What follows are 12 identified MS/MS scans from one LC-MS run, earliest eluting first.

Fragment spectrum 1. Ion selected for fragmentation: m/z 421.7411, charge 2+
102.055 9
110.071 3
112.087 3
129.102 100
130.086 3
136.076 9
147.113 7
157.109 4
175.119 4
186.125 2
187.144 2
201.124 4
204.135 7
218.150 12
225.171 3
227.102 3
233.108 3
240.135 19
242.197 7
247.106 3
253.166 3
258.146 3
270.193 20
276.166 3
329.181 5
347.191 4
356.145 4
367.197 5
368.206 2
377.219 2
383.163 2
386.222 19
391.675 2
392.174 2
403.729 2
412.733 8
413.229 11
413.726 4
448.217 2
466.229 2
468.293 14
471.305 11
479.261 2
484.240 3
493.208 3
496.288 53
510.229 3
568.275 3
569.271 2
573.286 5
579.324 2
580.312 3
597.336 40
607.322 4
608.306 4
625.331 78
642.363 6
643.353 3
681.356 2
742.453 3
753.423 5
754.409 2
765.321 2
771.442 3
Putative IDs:
- RIPEEKA, 0.98
Source protein: Two component transcriptional regulator, winged helix family (Amuc_1110, B2UR51)
Assignments: {"102.055": "imm E", "112.087": "imm R-NH3", "201.124": "y2-NH3", "218.150": "y2", "227.102": "internal PE", "240.135": "b4-NH3(2+)", "242.197": "a2", "253.166": "b2-NH3", "258.146": "internal EK", "270.193": "b2", "329.181": "y3-H2O", "347.191": "y3", "356.145": "internal PEE", "368.206": "b6-H2O(2+)", "377.219": "b6(2+)", "412.733": "p-H2O(2+)", "413.229": "p-NH3(2+)", "468.293": "a4", "479.261": "b4-NH3", "484.240": "internal PEEK", "496.288": "b4", "573.286": "y5", "597.336": "a5", "607.322": "b5-H2O", "608.306": "b5-NH3", "625.331": "b5", "753.423": "b6"}

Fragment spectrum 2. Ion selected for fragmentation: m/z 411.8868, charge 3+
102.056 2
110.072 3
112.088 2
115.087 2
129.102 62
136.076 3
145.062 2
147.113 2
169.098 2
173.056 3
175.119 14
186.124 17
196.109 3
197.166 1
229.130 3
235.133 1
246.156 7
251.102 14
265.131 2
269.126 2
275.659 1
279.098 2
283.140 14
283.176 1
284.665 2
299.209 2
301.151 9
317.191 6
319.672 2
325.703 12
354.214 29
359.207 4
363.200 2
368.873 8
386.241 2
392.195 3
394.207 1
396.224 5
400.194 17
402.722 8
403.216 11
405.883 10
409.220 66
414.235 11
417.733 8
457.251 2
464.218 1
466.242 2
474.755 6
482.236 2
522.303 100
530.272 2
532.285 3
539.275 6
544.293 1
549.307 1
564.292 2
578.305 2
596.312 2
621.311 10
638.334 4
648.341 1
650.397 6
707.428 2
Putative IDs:
- ERNPVGSYRR, 0.90
Source protein: beta-galactosidase (Amuc_0824, B2UQC2)
Assignments: {"102.056": "a1", "112.088": "imm R-NH3", "136.076": "imm Y", "175.119": "y1", "269.126": "b2-NH3", "319.672": "y5(2+)", "368.873": "y9(3+)", "400.194": "b3", "405.883": "p-H2O(3+)", "409.220": "y7-NH3(2+)", "417.733": "y7(2+)", "466.242": "y8-NH3(2+)", "474.755": "y8(2+)", "530.272": "b9(2+)", "544.293": "y9-NH3(2+)", "564.292": "y4-NH3", "578.305": "b5-H2O", "596.312": "b5", "621.311": "y5-NH3", "638.334": "y5"}

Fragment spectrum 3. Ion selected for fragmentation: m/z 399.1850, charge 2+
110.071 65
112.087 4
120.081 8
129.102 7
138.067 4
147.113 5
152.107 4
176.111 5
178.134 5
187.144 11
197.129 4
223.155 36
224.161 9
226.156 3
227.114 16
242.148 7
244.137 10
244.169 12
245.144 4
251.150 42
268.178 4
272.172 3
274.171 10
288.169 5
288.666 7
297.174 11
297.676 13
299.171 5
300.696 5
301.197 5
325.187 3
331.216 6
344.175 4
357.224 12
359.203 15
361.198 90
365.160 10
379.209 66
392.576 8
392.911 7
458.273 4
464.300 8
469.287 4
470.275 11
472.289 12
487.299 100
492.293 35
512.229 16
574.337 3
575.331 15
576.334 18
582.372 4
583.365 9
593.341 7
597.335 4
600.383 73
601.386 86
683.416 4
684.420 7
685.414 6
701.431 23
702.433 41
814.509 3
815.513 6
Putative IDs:
- EGVFCSR, 0.90
Source protein: Sulfatase (Amuc_1182, B2URC2)
Assignments: {"112.087": "imm R-NH3", "120.081": "imm F", "244.137": "y2-H2O", "365.160": "y3", "512.229": "y4"}
Likely co-fragmented peptide: HIQLTLSRPK, charge 3, m/z 398.24; its peaks: y1 147.113, b2 251.150, b3 379.209, y4 487.299, b4 492.293, b5 593.341, y5 600.383, y6 701.431, y7 814.509

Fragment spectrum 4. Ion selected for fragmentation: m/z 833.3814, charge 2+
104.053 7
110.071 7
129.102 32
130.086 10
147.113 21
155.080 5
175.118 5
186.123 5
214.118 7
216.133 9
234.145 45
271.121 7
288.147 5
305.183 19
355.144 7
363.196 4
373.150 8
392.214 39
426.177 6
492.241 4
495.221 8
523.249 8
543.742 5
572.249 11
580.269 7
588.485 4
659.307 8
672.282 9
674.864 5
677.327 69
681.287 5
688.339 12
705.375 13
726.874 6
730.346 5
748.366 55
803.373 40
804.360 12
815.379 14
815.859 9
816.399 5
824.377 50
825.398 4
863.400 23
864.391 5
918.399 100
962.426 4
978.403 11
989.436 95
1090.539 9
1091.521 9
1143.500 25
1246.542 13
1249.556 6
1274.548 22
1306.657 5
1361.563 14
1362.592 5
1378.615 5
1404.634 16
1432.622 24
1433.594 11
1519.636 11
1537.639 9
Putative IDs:
- MRESALDDAPGMSASK, 0.99
Source protein: Excinuclease ABC C subunit domain protein (Amuc_1237, B2URH7)
Assignments: {"104.053": "imm M", "129.102": "y1-H2O", "130.086": "y1-NH3", "147.113": "y1", "155.080": "internal PG", "216.133": "y2-H2O", "234.145": "y2", "271.121": "b2-NH3", "288.147": "b2", "305.183": "y3", "373.150": "internal PGMS", "392.214": "y4", "495.221": "b9(2+)", "523.249": "y5", "543.742": "b10(2+)", "572.249": "b11(2+)", "580.269": "y6", "659.307": "y7-H2O", "672.282": "b13-H2O(2+)", "677.327": "y7", "681.287": "b13(2+)", "688.339": "b6", "730.346": "y8-H2O", "748.366": "y8", "803.373": "b7", "824.377": "p-H2O(2+)", "863.400": "y9", "918.399": "b8", "978.403": "y10", "989.436": "b9", "1091.521": "y11", "1143.500": "b11", "1249.556": "y13", "1274.548": "b12", "1361.563": "b13", "1378.615": "y14", "1432.622": "b14", "1519.636": "b15"}

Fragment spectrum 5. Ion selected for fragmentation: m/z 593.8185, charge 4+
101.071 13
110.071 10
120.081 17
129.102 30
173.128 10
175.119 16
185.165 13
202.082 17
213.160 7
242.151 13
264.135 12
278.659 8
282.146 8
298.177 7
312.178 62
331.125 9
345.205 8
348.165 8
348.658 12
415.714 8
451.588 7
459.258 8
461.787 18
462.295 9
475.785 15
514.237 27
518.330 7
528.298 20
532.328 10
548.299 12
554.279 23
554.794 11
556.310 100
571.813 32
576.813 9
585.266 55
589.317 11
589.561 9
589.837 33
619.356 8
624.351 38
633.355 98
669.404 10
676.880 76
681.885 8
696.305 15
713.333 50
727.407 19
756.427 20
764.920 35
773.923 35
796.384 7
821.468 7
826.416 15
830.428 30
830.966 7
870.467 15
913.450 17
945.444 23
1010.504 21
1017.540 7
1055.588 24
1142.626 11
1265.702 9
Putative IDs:
- LGRKPPMGILDSPPSLQASDHR, 0.99
Source protein: Endonuclease/exonuclease/phosphatase (Amuc_1518, B2ULF2)
Assignments: {"101.071": "imm Q", "110.071": "imm H", "175.119": "y1", "264.135": "internal SPP-H2O", "282.146": "internal SPP", "298.177": "internal PSL", "312.178": "y2", "348.165": "y6-H2O(2+)", "348.658": "y6-NH3(2+)", "475.785": "b9(2+)", "514.237": "y4", "532.328": "b10(2+)", "554.279": "y10(2+)", "589.317": "p-H2O(4+)", "589.561": "p-NH3(4+)", "589.837": "b11(2+)", "624.351": "b12-H2O(2+)", "633.355": "b12(2+)", "681.885": "b13(2+)", "696.305": "y6-NH3", "713.333": "y6", "764.920": "b15-H2O(2+)", "773.923": "b15(2+)", "821.468": "b16-H2O(2+)", "826.416": "y7", "913.450": "y8", "1010.504": "y9", "1265.702": "b12"}
Likely co-fragmented peptide: IQKNPALFNSLPPSQK, charge 3, m/z 594.67; its peaks: b2 242.151, y4 459.258, y5 556.310, y7 756.427, y8 870.467, y9 1017.540

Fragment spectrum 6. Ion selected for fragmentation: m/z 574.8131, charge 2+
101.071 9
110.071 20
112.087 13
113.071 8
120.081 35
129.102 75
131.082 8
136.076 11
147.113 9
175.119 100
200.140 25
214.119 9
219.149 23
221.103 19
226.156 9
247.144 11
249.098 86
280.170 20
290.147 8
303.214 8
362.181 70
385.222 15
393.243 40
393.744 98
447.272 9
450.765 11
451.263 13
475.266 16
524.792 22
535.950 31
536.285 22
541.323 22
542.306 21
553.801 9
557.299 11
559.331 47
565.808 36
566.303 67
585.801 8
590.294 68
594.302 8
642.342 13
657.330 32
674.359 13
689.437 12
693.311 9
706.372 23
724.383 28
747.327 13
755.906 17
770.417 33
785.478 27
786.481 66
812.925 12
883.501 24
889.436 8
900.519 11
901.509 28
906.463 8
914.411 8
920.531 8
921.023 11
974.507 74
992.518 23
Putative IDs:
- [Gln->pyro-Glu]-QHLLDLRDR, 0.99
Source protein: Transcriptional regulator, TraR/DksA family (Amuc_0096, B2ULP7)
Assignments: {"101.071": "imm Q", "110.071": "imm H", "112.087": "imm R-NH3", "175.119": "y1", "221.103": "a2", "249.098": "b2", "280.170": "y4(2+)", "290.147": "y2", "362.181": "b3", "385.222": "y6-H2O(2+)", "447.272": "a4", "450.765": "y7(2+)", "451.263": "y7(2+) isotope", "475.266": "b4", "541.323": "y4-H2O", "542.306": "y4-NH3", "559.331": "y4", "565.808": "p-H2O(2+)", "566.303": "p-NH3(2+)", "590.294": "b5", "657.330": "y5-NH3", "674.359": "y5", "770.417": "y6-NH3", "883.501": "y7-NH3", "900.519": "y7", "974.507": "b8"}

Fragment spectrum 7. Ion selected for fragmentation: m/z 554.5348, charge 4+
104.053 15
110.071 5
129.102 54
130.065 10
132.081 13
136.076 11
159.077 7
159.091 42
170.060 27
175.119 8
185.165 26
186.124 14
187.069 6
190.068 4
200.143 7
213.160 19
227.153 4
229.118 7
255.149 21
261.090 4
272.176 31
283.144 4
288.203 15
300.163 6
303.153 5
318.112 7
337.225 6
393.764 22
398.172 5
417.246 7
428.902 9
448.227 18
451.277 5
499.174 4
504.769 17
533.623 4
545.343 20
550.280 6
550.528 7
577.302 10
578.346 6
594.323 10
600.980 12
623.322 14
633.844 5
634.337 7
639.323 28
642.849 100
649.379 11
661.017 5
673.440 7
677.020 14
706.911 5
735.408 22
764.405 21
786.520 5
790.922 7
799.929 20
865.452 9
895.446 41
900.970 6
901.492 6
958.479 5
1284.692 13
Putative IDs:
- WLDAMEGKPGNDDLKKELR, 0.99
Source protein: PA14 domain-containing protein (Amuc_1246, B2URI6)
Assignments: {"104.053": "imm M", "159.091": "imm W", "175.119": "y1", "186.124": "internal GK", "229.118": "internal LD", "261.090": "internal ME", "272.176": "a2", "288.203": "y2", "318.112": "internal DAM", "337.225": "y5(2+)", "393.764": "y6(2+)", "417.246": "y3", "428.902": "y11(3+)", "451.277": "y7(2+)", "533.623": "y14(3+)", "545.343": "y4", "550.280": "p-NH3(4+)", "550.528": "p-NH3(4+) isotope", "577.302": "y15(3+)", "594.323": "y10(2+)", "600.980": "y16(3+)", "633.844": "y11-H2O(2+)", "634.337": "y11-NH3(2+)", "639.323": "y17(3+)", "642.849": "y11(2+)", "673.440": "y5", "677.020": "y18(3+)", "735.408": "y13(2+)", "786.520": "y6", "790.922": "y14-H2O(2+)", "799.929": "y14(2+)", "865.452": "y15(2+)", "900.970": "y16(2+)", "958.479": "y17(2+)", "1284.692": "y11"}

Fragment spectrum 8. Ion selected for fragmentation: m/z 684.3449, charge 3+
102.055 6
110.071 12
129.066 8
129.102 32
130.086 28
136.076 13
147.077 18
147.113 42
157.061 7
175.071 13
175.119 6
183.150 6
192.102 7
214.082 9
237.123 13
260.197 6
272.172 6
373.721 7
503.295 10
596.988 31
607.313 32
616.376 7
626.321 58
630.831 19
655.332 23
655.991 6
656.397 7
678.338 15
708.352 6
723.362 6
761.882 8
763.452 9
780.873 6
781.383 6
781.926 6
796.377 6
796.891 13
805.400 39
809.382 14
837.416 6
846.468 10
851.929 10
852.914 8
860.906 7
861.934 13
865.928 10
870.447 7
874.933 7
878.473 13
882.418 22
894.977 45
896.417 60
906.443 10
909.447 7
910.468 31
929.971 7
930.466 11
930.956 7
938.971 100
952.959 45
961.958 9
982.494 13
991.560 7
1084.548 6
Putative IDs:
- SSGPISFDRGWDRMAGAIK, 0.99
Source protein: Vitamin B12-dependent ribonucleotide reductase (Amuc_1970, B2UNR7)
Assignments: {"129.066": "internal AG", "129.102": "y1-H2O", "130.086": "y1-NH3", "147.077": "a2", "147.113": "y1", "157.061": "b2-H2O", "175.071": "b2", "214.082": "b3-H2O", "260.197": "y2", "373.721": "y7(2+)", "607.313": "y16(3+)", "626.321": "y17(3+)", "630.831": "y11(2+)", "655.332": "y18(3+)", "678.338": "p-H2O(3+)", "761.882": "y13(2+)", "796.891": "y14-NH3(2+)", "805.400": "y14(2+)", "861.934": "y15(2+)", "896.417": "b17(2+)", "910.468": "y16(2+)", "929.971": "y17-H2O(2+)", "930.466": "y17-NH3(2+)", "938.971": "y17(2+)", "952.959": "b18(2+)", "982.494": "y18(2+)"}

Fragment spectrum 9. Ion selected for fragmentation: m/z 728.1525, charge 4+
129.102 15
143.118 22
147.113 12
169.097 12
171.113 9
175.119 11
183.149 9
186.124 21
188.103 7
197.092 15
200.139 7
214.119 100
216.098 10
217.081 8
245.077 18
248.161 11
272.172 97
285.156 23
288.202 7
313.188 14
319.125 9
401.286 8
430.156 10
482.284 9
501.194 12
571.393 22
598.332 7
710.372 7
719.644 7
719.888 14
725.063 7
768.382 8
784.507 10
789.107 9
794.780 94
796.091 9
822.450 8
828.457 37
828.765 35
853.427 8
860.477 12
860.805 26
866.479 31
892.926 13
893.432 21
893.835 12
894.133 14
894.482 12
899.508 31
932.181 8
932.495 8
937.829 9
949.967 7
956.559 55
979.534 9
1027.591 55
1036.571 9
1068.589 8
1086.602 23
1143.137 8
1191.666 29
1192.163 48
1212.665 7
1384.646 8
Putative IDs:
- VNVNTPITITGRHVEVTDAIREFVTK, 0.90
Source protein: Ribosome hibernation promoting factor (Amuc_0999, B2UQU2)
Assignments: {"129.102": "y1-H2O", "147.113": "y1", "186.124": "a2", "197.092": "b2-NH3", "214.119": "b2", "248.161": "y2", "313.188": "b3", "482.284": "y8(2+)", "794.780": "y21(3+)", "822.450": "y14(2+)", "828.457": "y22(3+)", "866.479": "y23(3+)", "899.508": "y24(3+)", "979.534": "y17(2+)", "1036.571": "b10-NH3", "1086.602": "y19(2+)", "1143.137": "y20(2+)", "1191.666": "y21(2+)", "1192.163": "y21(2+) isotope"}

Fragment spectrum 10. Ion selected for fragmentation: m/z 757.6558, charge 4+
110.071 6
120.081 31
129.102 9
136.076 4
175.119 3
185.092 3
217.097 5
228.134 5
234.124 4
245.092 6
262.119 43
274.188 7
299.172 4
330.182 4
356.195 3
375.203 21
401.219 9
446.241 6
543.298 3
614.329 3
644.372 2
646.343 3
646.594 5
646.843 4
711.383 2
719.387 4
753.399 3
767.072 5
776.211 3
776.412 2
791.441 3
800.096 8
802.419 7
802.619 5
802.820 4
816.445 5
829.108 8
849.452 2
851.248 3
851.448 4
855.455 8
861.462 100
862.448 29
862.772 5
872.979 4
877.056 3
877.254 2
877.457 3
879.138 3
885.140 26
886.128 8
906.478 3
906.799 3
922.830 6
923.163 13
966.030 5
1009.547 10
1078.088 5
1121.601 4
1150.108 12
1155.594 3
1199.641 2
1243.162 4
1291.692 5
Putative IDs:
- FNLAPSVGSHSWLSSLLRQEVGMKEVR, 0.99
Source protein: Peptidase C51 domain-containing protein (Amuc_0614, B2UPH4)
Assignments: {"110.071": "imm H", "120.081": "imm F", "175.119": "y1", "185.092": "internal PS", "228.134": "internal NL", "234.124": "a2", "245.092": "b2-NH3", "262.119": "b2", "274.188": "y2", "299.172": "internal NLA", "375.203": "b3", "401.219": "y7-NH3(2+)", "446.241": "b4", "543.298": "b5", "711.383": "b7-H2O", "719.387": "y6", "753.399": "p-NH3(4+)", "767.072": "y20(3+)", "800.096": "y21(3+)", "816.445": "y14(2+)", "829.108": "y22(3+)", "861.462": "y23(3+)", "885.140": "y24(3+)", "922.830": "y25(3+)", "923.163": "y25(3+) isotope", "966.030": "y16(2+)", "1009.547": "y17(2+)", "1078.088": "y18(2+)", "1121.601": "y19(2+)", "1150.108": "y20(2+)", "1199.641": "y21(2+)", "1243.162": "y22(2+)", "1291.692": "y23(2+)"}

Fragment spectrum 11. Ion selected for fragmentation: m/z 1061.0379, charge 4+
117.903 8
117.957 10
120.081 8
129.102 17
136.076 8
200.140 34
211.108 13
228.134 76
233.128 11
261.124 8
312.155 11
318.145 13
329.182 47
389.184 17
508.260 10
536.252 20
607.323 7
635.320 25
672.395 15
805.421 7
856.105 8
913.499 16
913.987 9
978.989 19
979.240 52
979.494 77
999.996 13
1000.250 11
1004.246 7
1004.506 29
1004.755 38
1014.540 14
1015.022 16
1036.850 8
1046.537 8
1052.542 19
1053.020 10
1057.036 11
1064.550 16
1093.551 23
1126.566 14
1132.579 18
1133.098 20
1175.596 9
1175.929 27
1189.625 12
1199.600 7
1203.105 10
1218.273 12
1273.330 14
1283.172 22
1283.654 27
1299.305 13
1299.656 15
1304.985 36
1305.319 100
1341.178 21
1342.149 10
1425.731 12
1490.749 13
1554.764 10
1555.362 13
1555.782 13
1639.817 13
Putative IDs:
- NLTPYGAFVGLEEGIDGMIHVSDMSWTRKINHPSEVLK, 0.90
Source protein: 30S ribosomal protein S1 (Amuc_0247, B2UME1)
Assignments: {"120.081": "imm F", "129.102": "y1-H2O", "136.076": "imm Y", "200.140": "a2", "211.108": "b2-NH3", "228.134": "b2", "312.155": "b3-NH3", "318.145": "internal PYG", "329.182": "b3", "389.184": "internal PYGA", "536.252": "internal PYGAF", "635.320": "internal PYGAFV", "672.395": "y6", "913.499": "y15(2+)", "978.989": "y35(4+)", "979.240": "y35(4+) isotope", "979.494": "y35(4+) 2nd isotope", "1036.850": "y27(3+)", "1093.551": "y29(3+)", "1126.566": "y30(3+)", "1132.579": "y19(2+)", "1175.596": "y31(3+)", "1175.929": "y31(3+) isotope", "1218.273": "y33(3+)", "1283.172": "y22(2+)", "1304.985": "y35(3+)", "1305.319": "y35(3+) isotope", "1425.731": "y25(2+)", "1554.764": "y27(2+)", "1639.817": "y29(2+)"}

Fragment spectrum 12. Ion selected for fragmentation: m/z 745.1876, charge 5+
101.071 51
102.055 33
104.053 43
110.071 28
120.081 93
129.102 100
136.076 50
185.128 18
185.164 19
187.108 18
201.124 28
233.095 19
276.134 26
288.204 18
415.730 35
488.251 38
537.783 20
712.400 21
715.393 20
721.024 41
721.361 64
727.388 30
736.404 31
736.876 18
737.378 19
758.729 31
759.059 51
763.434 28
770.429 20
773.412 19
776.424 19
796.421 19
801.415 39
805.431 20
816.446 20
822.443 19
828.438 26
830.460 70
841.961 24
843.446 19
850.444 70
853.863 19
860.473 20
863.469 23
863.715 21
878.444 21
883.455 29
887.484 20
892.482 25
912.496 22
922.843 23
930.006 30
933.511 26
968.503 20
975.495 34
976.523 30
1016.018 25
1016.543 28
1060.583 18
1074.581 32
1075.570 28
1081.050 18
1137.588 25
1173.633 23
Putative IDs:
- VPYKGMLADVVFQLMGGLRSGMGYLGAHNLEELR, 0.90
Source protein: Inosine-5'-monophosphate dehydrogenase (guaB, B2UQ38)
Assignments: {"101.071": "imm Q", "102.055": "imm E", "104.053": "imm M", "110.071": "imm H", "120.081": "imm F", "136.076": "imm Y", "288.204": "y2", "488.251": "b9(2+)", "537.783": "b10(2+)", "721.024": "y20(3+)", "721.361": "y20(3+) isotope", "758.729": "y21(3+)", "759.059": "y21(3+) isotope", "773.412": "y6", "801.415": "y22(3+)", "843.446": "b8-NH3", "850.444": "y23(3+)", "860.473": "b8", "883.455": "y24(3+)", "975.495": "b9", "1074.581": "b10", "1081.050": "y20(2+)", "1137.588": "y21(2+)", "1173.633": "b11"}

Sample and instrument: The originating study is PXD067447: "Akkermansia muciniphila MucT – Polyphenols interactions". Taxon: Akkermansia muciniphila ATCC BAA-835. Recorded for this sample: strain: MucT (ATCC BAA-835); material: cells; medium: basal medium; treatment: vehicle control; time: 21 h. The protease used was trypsin. These are HCD spectra acquired on Orbitrap Exploris 480.